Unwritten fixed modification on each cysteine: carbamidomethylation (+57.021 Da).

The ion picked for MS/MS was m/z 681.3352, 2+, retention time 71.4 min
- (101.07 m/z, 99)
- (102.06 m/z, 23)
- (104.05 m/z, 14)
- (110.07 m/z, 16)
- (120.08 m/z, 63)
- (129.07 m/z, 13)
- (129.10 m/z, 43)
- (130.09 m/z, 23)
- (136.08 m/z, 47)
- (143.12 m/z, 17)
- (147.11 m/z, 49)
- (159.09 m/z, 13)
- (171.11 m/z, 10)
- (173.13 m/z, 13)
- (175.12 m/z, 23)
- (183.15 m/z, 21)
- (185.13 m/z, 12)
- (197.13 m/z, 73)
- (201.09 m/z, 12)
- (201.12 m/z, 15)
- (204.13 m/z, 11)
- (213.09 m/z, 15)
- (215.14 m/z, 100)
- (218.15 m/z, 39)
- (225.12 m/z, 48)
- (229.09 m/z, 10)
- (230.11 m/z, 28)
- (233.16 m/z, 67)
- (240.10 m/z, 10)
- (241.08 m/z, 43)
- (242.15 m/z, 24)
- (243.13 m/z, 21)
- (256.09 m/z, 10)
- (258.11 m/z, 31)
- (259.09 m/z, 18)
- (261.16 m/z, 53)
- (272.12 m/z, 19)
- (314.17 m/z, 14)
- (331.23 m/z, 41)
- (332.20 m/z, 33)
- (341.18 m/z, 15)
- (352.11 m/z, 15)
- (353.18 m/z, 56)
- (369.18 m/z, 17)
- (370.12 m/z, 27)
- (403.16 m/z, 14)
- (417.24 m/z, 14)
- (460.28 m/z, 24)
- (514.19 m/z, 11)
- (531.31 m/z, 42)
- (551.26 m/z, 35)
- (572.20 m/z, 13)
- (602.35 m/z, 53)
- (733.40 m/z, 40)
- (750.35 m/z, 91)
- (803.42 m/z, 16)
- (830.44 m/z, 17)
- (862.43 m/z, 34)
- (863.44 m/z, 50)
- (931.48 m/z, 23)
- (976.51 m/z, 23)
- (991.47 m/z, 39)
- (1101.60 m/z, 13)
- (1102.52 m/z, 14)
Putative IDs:
- ELQEEMAAELAK (confidence 99%)
PTMs: none | Chemical formula: C57H96N14O22S | Theoretical neutral mass: 1360.6544 Da | Cleavages seen: 10 of 11 | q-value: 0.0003 | Precursor neutral mass: 1360.656 Da | Order not fixed by the main ion series: E1-L2
Peak identities:
ion	m/z
imm Q	101.07
a1	102.06
imm M	104.05
y1-H2O	129.10
y1-NH3	130.09
y1	147.11
y2-NH3	201.12
a2	215.14
y2	218.15
b2-H2O	225.12
b2	243.13
internal-AAE	272.12
internal-AEL	314.17
y3	331.23
b3-H2O	353.18
internal-EMAA	403.16
y4	460.28
y5	531.31
y10-H2O²⁺	551.26
y6	602.35
y7	733.40
y8	862.43
y9	991.47

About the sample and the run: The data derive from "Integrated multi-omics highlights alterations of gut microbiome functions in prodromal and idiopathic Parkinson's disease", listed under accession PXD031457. Multi-omics study (metagenomics, metatranscriptomics, metabolomics and metaproteomics) of fecal microbiomes from people with Parkinson's disease, people with idiopathic REM sleep behaviour disorder (a prodrome of Parkinson's disease) and healthy controls. These runs are label-free metaproteomics of stool samples, aimed at functional differences of the gut microbiome between the groups. Digestion enzyme: trypsin. Spectrometer: Q Exactive HF.